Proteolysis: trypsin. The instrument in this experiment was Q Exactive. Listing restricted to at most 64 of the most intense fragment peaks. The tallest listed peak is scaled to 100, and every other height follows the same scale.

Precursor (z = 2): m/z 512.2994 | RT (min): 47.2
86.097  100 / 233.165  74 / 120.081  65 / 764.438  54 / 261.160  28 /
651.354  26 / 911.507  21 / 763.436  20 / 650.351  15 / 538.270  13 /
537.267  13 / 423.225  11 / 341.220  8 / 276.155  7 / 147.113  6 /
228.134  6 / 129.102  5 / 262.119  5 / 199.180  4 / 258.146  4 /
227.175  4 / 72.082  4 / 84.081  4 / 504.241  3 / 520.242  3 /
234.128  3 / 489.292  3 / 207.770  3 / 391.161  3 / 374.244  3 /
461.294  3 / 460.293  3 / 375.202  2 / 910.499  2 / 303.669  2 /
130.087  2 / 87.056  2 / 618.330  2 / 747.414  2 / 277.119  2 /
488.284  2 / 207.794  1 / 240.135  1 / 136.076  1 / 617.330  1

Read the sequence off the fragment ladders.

A neutral mass of 1022.584 Da follows from the precursor at m/z 512.2994 with charge 2+.

y series read C-terminus first; origin at water plus a proton (19.018):
y1 147.113: +128.095 = K
y2 276.155: +129.042 = E
y3 423.225: +147.070 = F
y4 537.267: +114.042 = N
y5 650.351: +113.084 = L/I
y6 763.436: +113.085 = L/I
y7 910.499: +147.063 = F
Intact peptide (MH+) less the final y ion: 113.09 = L/I

b ions, from the N-terminus, starting at a proton (1.007):
b2 261.160: +260.153 = a gap (could be F + L/I, in either order)
b3 374.244: +113.084 = L/I

Matched peptide: LFLLNFEK. Calculated mass: 1022.580 Da. Telling L from I takes more than these masses.

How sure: 0.99
Fragment ions: 84.081 = K-NH3 immonium, 86.097 = L/I immonium, 87.056 = N immonium, 120.081 = F immonium, 129.102 = y(1)-H2O+, 130.087 = y(1)-NH3+, 147.113 = y(1)+, 199.180 = internal LL-CO, 227.175 = internal LL, 228.134 = internal LN, 233.165 = a(2)+, 258.146 = y(2)-H2O+, 261.160 = b(2)+, 262.119 = internal NF, 276.155 = y(2)+, 277.119 = internal FE, 341.220 = internal LLN, 374.244 = b(3)+, 375.202 = internal LNF, 391.161 = internal NFE, 423.225 = y(3)+, 488.284 = internal FLLN, 520.242 = y(4)-NH3+, 537.267 = y(4)+, 650.351 = y(5)+, 763.436 = y(6)+, 910.499 = y(7)+